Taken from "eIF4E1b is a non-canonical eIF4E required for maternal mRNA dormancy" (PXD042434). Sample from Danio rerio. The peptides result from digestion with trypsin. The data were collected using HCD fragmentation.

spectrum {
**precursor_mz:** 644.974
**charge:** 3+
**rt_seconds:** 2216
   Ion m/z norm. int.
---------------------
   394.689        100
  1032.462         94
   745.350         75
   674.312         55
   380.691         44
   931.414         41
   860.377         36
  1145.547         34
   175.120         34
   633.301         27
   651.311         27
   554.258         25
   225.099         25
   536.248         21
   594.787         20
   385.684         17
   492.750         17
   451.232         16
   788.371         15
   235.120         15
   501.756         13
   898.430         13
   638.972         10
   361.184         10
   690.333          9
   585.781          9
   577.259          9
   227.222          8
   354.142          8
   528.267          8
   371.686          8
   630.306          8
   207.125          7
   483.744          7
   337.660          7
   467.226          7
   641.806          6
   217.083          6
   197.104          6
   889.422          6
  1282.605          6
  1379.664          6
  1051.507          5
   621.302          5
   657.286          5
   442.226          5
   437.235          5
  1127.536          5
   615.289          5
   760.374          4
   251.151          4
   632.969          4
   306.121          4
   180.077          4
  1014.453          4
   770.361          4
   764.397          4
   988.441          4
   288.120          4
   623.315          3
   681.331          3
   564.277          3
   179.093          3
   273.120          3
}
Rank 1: HSEISPHLTADAPSEADR
Reliability: 99%
Modified residues: none
Calculated monoisotopic mass: 1931.8973 Da
Matched intensity: 90%
Bond coverage: 15 of 17
Fragment annotation:
394.69  b7++
1032.46  y10
745.35  y7
674.31  y6
931.41  y9
860.38  y8
1145.55  y11
175.12  y1
633.30  b6-H2O
651.31  b6
554.26  b5
225.10  b2
536.25  b5-H2O
594.79  b11++
385.68  b7-H2O++
492.75  b9-H2O++
451.23  b8++
788.37  b7
235.12  int(PH)
501.76  b9++
898.43  y17++
638.97  parent-H2O+++
361.18  y3
690.33  y13++
585.78  b11-H2O++
577.26  y5
354.14  b3
528.27  b10-H2O++
630.31  b12++
207.13  int(PH-CO)
337.66  y6++
467.23  b4
641.81  y12++
217.08  int(SE)
197.10  a2
889.42  y17-H2O++
1282.61  y12
1379.66  y13
621.30  b12-H2O++
657.29  y6-NH3
442.23  b8-H2O++
1127.54  y11-H2O
760.37  a7
251.15  int(HL)
1014.45  y10-H2O
770.36  b7-H2O
288.12  int(TAD)
623.32  a6
681.33  y13-H2O++
564.28  y11-H2O++
273.12  y2-NH3